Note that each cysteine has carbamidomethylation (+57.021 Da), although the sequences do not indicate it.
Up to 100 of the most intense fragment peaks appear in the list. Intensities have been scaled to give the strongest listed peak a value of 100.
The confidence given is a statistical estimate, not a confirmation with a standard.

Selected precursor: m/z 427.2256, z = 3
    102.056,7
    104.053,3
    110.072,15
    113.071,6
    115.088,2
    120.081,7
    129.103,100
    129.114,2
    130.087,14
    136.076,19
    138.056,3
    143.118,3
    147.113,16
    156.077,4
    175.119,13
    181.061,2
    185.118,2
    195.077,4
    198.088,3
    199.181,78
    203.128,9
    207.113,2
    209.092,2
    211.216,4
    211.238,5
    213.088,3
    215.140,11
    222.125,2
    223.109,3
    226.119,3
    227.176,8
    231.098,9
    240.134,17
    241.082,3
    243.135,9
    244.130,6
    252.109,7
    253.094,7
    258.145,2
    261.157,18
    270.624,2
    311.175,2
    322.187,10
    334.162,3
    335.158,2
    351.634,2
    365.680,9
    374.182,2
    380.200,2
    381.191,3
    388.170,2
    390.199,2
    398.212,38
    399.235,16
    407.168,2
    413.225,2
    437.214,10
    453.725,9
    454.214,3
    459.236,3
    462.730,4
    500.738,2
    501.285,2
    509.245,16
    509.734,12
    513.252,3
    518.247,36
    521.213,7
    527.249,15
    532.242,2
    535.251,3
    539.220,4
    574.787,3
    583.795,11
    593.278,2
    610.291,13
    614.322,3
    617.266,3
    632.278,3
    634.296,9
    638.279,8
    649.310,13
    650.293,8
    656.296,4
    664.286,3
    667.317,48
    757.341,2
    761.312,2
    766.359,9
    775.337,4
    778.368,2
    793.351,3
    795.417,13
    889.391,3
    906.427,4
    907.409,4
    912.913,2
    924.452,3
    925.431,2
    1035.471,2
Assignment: LIEEKGPDHNK (very high)
Modified residues: none; Elemental formula: C55H90N16O19; Calculated mass: 1278.6568 Da; Precursor error: -1.4 ppm; Bonds covered: 9 of 10; Protein match: Ribonuclease 3 (rnc, Q18BA7); Measured neutral mass: 1278.655 Da
What each peak is:
129.103 y1-H2O
199.181 a2
667.317 y6
398.212 y3
518.247 y9-H2O^2+
261.157 y2
240.134 internal EK-H2O
147.113 y1
527.249 y9^2+
110.072 imm H
130.087 y1-NH3
795.417 y7
649.310 y6-H2O
610.291 y5
215.140 internal IE-CO
583.795 y10^2+
453.725 y8-H2O^2+
243.135 internal IE
650.293 y6-NH3
227.176 b2
253.094 internal DH
252.109 internal HN
102.056 imm E
244.130 y2-NH3
462.730 y8^2+
574.787 y10-H2O^2+
454.214 y8-NH3^2+
213.088 internal PD
381.191 y3-NH3
924.452 y8
334.162 y6^2+
407.168 internal GPDH
258.145 internal EK
593.278 y5-NH3

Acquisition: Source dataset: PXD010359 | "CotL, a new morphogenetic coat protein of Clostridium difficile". Biological source: Clostridioides difficile 630. Sample conditions: strain: 630; material: spores; extract: total spore proteins, urea 8 M. Protease: trypsin. The instrument in this experiment was Q Exactive HF; ions were fragmented by HCD.